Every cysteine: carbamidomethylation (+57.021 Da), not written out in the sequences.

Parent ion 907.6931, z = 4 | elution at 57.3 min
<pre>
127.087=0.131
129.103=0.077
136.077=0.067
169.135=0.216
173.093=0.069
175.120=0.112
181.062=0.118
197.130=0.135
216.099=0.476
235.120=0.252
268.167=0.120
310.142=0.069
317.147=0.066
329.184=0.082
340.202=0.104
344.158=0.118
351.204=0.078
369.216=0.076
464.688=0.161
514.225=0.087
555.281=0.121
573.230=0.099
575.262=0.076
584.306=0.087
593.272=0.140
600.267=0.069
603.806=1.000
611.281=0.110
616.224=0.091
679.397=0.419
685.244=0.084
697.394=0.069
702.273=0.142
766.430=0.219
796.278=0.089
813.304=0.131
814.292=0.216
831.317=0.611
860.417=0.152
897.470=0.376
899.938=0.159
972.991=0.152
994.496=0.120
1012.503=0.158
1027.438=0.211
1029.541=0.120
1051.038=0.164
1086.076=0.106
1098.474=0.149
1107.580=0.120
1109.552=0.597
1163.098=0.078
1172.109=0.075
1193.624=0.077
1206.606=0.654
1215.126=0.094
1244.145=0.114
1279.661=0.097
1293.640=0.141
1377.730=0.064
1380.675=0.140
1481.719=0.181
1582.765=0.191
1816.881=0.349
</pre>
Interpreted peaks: {"y1 +R": 175.120, "y5": 679.397, "y5^2": 340.202, "y6 +S": 766.430, "y7 +M": 897.470, "y8 +D": 1012.503, "y9 +P": 1109.552, "y9^2": 555.281, "y10 +P": 1206.606, "y10^2": 603.806, "y11 +S": 1293.640, "y12 +S": 1380.675, "y13 +T": 1481.719, "y14 +T": 1582.765, "y15^2 +H": 860.417, "y16 +P": 1816.881, "y17^2 +K(+43.01)": 994.496, "y18^2 +L": 1051.038, "y19^2 +L": 1107.580, "y21^2 +SQ": 1215.126, "b2 +SQ": 216.099, "b3 +Q": 344.158, "b5 +ND": 573.230, "b6 +E": 702.273, "b7 +E": 831.317, "b9 +PV": 1027.438, "b10 +A": 1098.474, "y16-18^2": 899.938, "y20-17^2": 1163.098, "b6-17": 685.244, "b7-18": 813.304, "b7-17": 814.292, "int PV-28": 169.135, "int AT": 173.093, "int PV": 197.130, "int PH": 235.120, "int PVA": 268.167, "int PPD": 310.142, "int TSQ": 317.147, "int SQL": 329.184, "int PVAT": 369.216, "int PVATSQ": 584.306, "int PHTTSS": 611.281}
Call: SQQNDEEPVATSQLLK(+43.01)PHTTSSPPDMSPFFLR, probability 90%
Molecular formula: C157H243N43O54S
Error: +3.4 ppm
Share of listed intensity explained: 82%
Bond coverage: 24 of 31
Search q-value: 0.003
Precursor neutral mass: 3626.743 Da
Order not fixed by the main ion series: S1-Q2, N4-D5, P8-V9, S12-Q13, P28-L31

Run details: Proteins were digested with trypsin. Peptides were fragmented with HCD and the spectra were recorded on Orbitrap Exploris 480.